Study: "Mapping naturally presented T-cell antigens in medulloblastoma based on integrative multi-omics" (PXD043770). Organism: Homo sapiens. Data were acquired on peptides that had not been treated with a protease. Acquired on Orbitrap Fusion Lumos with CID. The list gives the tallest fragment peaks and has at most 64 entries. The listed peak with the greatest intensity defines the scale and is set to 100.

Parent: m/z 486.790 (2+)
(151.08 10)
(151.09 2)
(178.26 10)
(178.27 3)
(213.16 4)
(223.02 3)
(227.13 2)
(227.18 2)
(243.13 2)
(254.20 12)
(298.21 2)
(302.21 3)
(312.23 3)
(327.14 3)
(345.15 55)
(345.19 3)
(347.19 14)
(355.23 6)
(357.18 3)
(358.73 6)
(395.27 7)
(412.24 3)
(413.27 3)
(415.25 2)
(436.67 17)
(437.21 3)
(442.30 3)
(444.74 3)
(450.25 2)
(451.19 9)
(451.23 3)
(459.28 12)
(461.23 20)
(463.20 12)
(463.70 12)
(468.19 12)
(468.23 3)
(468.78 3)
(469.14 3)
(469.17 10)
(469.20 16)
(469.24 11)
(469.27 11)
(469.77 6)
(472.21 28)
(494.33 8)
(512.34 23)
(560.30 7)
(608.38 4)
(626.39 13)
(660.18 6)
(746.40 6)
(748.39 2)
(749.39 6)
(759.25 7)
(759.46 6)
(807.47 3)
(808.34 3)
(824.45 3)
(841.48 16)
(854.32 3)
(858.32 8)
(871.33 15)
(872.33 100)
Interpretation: ILSVVNSQL
Confidence: 0.99
Modified residues: none; Explained intensity: 21%; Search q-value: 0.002; Organism: Homo sapiens
Annotated peaks:
b2: 227.18
y2-NH3: 243.13
y3: 347.19
b4-H2O: 395.27
b4: 413.27
y4: 461.23
b5-H2O: 494.33
b5: 512.34
y5: 560.30
b6-H2O: 608.38
b6: 626.39
y7: 746.40
b8-NH3: 824.45
b8: 841.48